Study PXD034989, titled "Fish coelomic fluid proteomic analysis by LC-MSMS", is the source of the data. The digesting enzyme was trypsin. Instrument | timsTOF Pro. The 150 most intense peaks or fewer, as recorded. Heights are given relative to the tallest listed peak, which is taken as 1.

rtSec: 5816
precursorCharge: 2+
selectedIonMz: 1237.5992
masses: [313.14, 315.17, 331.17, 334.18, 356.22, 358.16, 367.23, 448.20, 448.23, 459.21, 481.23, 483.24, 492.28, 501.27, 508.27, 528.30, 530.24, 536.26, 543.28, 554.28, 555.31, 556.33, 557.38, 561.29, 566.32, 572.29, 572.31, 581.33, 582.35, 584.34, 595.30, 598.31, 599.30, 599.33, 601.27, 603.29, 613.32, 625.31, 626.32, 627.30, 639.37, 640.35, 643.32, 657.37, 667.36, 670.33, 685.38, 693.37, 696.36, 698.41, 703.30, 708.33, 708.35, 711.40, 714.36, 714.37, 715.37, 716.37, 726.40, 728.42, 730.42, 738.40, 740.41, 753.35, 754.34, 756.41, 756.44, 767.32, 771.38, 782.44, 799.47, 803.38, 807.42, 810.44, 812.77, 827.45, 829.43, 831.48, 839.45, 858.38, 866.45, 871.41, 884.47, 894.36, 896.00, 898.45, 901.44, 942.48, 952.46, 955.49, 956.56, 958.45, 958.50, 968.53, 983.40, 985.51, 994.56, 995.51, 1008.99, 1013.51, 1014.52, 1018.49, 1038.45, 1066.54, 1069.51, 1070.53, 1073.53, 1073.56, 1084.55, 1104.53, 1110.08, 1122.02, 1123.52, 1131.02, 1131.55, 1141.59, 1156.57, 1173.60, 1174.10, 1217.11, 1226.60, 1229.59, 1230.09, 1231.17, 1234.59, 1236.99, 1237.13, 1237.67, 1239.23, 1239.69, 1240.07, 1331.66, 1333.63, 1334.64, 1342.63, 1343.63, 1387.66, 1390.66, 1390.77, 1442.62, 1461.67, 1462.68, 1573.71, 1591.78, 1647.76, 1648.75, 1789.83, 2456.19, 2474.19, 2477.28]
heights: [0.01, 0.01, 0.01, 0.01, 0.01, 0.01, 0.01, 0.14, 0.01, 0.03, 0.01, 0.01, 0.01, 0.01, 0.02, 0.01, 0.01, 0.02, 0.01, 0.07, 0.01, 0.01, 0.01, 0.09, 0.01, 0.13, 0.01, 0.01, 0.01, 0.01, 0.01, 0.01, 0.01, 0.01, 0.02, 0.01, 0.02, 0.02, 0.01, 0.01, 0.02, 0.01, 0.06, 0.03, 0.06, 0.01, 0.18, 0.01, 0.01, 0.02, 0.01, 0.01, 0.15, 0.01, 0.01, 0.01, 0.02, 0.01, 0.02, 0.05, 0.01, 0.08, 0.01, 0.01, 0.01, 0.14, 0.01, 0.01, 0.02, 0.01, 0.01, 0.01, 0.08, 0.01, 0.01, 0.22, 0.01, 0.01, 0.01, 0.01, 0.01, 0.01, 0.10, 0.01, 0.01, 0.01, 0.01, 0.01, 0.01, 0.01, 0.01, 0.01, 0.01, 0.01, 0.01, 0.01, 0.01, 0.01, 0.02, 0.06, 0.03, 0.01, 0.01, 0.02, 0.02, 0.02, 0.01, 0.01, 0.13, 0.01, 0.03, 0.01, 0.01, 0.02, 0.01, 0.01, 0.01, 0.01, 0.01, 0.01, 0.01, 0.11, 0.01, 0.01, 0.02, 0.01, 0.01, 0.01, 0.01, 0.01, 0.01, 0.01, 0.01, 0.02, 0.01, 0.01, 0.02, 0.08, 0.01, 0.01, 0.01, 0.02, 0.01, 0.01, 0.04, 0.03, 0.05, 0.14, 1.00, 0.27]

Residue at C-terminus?
Lysine [K].

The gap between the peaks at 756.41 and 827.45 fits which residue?
Gap: 71.04 | Match: alanine (A) | Residue mass: 71.04

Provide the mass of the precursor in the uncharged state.
M = (m/z − 1.00728) × 2 = 2473.184 Da.

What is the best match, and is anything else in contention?
1. TLDELIAAGEAGTYDFVFIDADK - fairly high
2. TLDELLAAGEAGTYDFVFIDADK - very low
The sequence fits with Ile and with Leu.

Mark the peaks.
315.17 y(3)-H2O
358.16 internal-LDE
448.20 y(4)
459.21 b(4)
543.28 y(5)-H2O
554.28 b(5)-H2O
561.29 y(5)
572.29 b(5)
667.36 b(6)-H2O
685.38 b(6)
708.35 y(6)
728.42 a(7)
738.40 b(7)-H2O
756.41 b(7)
807.42 y(7)
827.45 b(8)
866.45 b(9)-H2O
884.47 b(9)
985.51 a(10)
995.51 b(10)-H2O
1013.51 b(10)
1014.52 b(10) 13C
1066.54 b(11)-H2O
1069.51 y(9)
1070.53 y(9) 13C
1084.55 b(11)
1122.02 y(21)-NH3^2
1333.63 y(11)
1387.66 b(14)-H2O
1390.66 y(12)
1461.67 y(13)
1573.71 y(14)-NH3
1647.76 y(15)
1648.75 y(15) 13C
1789.83 y(17)
2474.19 parent